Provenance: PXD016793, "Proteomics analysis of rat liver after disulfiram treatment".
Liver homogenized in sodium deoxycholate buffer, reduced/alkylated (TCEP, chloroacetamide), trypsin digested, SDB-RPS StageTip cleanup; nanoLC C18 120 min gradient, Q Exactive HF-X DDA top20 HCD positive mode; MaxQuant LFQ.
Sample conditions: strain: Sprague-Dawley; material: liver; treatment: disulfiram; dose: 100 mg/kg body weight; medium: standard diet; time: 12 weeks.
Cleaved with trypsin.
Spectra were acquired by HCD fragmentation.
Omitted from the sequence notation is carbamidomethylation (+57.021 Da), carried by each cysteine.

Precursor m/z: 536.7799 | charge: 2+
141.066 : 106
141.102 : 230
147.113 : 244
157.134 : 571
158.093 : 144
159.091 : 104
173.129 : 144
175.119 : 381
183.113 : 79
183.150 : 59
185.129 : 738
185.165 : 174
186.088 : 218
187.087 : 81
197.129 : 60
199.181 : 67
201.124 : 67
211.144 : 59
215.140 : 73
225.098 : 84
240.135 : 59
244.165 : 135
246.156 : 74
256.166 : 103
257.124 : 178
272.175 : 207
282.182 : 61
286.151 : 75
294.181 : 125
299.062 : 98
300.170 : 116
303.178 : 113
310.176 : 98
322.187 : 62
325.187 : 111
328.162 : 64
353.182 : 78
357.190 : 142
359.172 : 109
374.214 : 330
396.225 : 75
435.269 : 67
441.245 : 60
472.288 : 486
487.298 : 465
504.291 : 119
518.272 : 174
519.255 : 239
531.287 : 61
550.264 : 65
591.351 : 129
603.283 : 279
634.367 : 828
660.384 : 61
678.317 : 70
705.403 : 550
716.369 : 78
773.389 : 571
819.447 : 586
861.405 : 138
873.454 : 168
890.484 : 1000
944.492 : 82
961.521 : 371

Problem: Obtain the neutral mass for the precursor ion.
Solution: Using (m/z − 1.00728) × 2, the mass is 1071.545 Da.

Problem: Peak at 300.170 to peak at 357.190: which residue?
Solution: Observed 57.020, residue mass 57.021, matched to glycine (G).

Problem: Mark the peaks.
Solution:
ion	m/z
y1-NH3+	158.09
imm W	159.09
y1+	175.12
y2+	246.16
a2+	272.18
b2+	300.17
b3+	357.19
y7+	603.28
y8+	716.37
y9+	773.39

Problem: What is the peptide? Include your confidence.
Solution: LWGLGGGGEAR [secure]